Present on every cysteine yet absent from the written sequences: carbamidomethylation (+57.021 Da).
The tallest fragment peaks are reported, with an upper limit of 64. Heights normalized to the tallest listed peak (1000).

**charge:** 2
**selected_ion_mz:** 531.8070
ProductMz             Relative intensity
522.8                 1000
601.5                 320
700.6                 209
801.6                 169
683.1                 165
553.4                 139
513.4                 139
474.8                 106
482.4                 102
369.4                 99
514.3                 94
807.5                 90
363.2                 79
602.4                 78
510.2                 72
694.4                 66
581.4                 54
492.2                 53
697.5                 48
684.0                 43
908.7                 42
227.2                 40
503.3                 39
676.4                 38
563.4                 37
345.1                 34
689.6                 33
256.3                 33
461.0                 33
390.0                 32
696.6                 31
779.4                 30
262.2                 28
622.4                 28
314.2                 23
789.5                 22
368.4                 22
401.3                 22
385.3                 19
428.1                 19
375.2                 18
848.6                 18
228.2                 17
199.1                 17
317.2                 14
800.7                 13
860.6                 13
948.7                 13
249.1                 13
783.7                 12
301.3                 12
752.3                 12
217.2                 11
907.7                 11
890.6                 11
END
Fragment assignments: 256.3 y2; 369.4 y3; 482.4 y4; 553.4 y5; 700.6 y6; 801.6 y7; 401.3 y7++; 474.8 y8++; 503.3 y9++; 262.2 b3; 363.2 b4; 510.2 b5; 581.4 b6; 694.4 b7; 807.5 b8; 908.7 b9; 345.1 b4-H2O; 492.2 b5-H2O; 563.4 b6-H2O; 676.4 b7-H2O; 789.5 b8-H2O; 522.8 parent-H2O++
Putative peptide: GGFTFAILTK[Label:13C(6)15N(2)] (prob. 0.99)
Formula: C45[13C]6H79N9[15N]2O13
Mass error: -0.6 ppm
Matched intensity: 64%
Bonds covered: 9 of 9
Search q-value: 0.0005
Protein match: Amidophosphoribosyltransferase (purF, P65831)
Position in protein: 166-175
Organism: Staphylococcus aureus
Observed mass: 1061.599 Da
Residues whose order the peaks leave open: none

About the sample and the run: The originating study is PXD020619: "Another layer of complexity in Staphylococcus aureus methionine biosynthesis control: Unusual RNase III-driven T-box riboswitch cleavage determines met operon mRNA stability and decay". Sample species: Staphylococcus aureus subsp. aureus str. Newman. Experimental condition: strain: Newman; material: cells; medium: chemically defined medium without methionine; treatment: methionine addition after methionine deprivation; dose: 10 mM methionine. Proteins were digested with trypsin. MS2 resolution: low (0.5 m/z tolerance).